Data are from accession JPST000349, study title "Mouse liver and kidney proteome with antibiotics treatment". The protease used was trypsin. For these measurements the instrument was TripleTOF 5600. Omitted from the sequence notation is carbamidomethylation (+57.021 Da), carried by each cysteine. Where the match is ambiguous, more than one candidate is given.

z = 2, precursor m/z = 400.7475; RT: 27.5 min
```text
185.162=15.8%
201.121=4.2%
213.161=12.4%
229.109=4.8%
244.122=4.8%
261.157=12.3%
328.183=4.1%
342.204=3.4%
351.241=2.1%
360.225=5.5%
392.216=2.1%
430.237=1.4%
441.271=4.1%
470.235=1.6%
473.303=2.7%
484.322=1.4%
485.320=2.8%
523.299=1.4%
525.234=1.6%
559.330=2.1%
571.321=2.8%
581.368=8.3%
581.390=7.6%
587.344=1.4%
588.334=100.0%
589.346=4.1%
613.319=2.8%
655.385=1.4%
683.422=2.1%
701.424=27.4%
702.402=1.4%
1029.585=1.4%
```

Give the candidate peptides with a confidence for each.
VIDLVNK (prob. 0.99)

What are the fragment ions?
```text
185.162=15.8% a2
201.121=4.2% none
213.161=12.4% b2
229.109=4.8% none
244.122=4.8% none
261.157=12.3% y2
328.183=4.1% b3
342.204=3.4% y6-H2O++
351.241=2.1% none
360.225=5.5% y3
392.216=2.1% none
430.237=1.4% none
441.271=4.1% b4
470.235=1.6% none
473.303=2.7% y4
484.322=1.4% none
485.320=2.8% none
523.299=1.4% none
525.234=1.6% none
559.330=2.1% none
571.321=2.8% none
581.368=8.3% none
581.390=7.6% none
587.344=1.4% none
588.334=100.0% y5
589.346=4.1% none
613.319=2.8% none
655.385=1.4% none
683.422=2.1% y6-H2O
701.424=27.4% y6
702.402=1.4% none
1029.585=1.4% none
```